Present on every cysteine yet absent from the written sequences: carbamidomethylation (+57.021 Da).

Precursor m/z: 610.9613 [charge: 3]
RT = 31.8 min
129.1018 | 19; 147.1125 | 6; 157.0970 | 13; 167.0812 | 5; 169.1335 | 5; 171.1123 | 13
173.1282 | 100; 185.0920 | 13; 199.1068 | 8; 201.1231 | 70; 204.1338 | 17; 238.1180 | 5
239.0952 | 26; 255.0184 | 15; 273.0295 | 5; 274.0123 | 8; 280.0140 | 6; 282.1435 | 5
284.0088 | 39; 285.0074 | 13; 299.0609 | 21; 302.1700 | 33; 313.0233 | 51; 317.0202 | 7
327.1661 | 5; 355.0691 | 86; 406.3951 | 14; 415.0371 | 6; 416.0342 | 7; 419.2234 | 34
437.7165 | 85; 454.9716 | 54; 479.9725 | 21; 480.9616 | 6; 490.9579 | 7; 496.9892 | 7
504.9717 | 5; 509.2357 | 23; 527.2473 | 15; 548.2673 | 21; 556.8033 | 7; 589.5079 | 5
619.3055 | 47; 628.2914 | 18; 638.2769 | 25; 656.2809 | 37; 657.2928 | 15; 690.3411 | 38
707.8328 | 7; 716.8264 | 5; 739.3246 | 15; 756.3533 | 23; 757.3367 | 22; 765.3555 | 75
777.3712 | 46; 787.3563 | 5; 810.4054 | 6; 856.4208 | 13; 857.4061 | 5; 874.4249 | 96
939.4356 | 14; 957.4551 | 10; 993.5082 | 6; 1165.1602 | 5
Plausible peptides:
  SITPPSSGTEPSAAESQGK: 99%
Calculated mass: 1829.8643 Da
Matched intensity: 58%
Source protein: Reticulon-1 (RTN1, Q16799)
Taxon: Homo sapiens
Fragment matches: 129.1018 y1-H2O, 147.1125 y1, 157.0970 internal-PS-CO, 167.0812 internal-PS-H2O, 171.1123 internal-TP-CO, 173.1282 a2, 185.0920 internal-PS, 199.1068 internal-TP, 201.1231 b2, 204.1338 y2, 282.1435 internal-PPS, 302.1700 b3, 327.1661 internal-PSAA, 419.2234 y4, 437.7165 y9^2+, 527.2473 internal-PPSSGT, 548.2673 y5, 619.3055 y6, 690.3411 y7, 716.8264 y15^2+, 756.3533 y16-H2O^2+, 765.3555 y16^2+, 777.3712 y8, 810.4054 b9-H2O, 856.4208 y9-H2O, 857.4061 y9-NH3, 874.4249 y9, 939.4356 b10-H2O, 957.4551 b10

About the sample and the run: The sample was obtained from Homo sapiens. Fragmentation | HCD.